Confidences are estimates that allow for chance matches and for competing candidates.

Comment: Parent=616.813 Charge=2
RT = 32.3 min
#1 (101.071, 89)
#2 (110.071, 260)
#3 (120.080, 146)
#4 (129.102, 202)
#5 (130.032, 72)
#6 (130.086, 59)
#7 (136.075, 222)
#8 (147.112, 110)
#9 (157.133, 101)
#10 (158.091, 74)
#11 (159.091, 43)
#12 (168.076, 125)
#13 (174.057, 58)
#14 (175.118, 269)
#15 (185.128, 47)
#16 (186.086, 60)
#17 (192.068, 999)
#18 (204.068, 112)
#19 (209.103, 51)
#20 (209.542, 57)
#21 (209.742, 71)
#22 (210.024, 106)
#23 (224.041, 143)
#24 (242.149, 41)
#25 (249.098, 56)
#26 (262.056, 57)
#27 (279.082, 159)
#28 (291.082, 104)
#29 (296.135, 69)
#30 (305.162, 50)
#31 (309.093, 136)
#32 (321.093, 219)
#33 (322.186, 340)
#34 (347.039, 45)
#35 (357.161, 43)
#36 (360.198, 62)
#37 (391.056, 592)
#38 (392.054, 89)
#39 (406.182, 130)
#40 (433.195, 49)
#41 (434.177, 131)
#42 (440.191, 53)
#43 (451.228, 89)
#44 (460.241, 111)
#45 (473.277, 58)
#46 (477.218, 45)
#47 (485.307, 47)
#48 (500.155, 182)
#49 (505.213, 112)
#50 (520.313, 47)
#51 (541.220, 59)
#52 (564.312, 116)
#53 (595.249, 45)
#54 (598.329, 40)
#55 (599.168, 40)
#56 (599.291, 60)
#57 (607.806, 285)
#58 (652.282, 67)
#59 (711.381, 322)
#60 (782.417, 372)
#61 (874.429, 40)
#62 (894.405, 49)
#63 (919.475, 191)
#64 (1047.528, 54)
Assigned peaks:
mz,ion
175.118,y1 +R
322.186,y2 +F
451.228,y3 +E
564.312,y4 +I
711.381,y5 +F
782.417,y6 +A
919.475,y7 +H
460.241,y7²⁺
1047.528,y8 +Q
186.086,b2 +QG
305.162,y2-NH3
168.076,b2-H2O
296.135,b3-H2O
433.195,b4-H2O
434.177,b4-NH3
505.213,b5-NH3
652.282,b6-NH3
894.405,b8-NH3
101.071,a1
158.091,a2
607.806,parent-H2O²⁺
209.103,internal HA
110.071,immonium H
120.080,immonium F
Proposed sequence: QGQHAFIEFR
Chance of being right: 99%
Lower-ranked matches: none
Modifications: none
Formula: C56H81N17O15
Monoisotopic mass: 1231.6098 Da
Explained intensity: 42%
Backbone bonds with an ion: 8 of 9
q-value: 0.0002

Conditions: Proteins were digested with trypsin. The mass spectrometer was Q Exactive HF.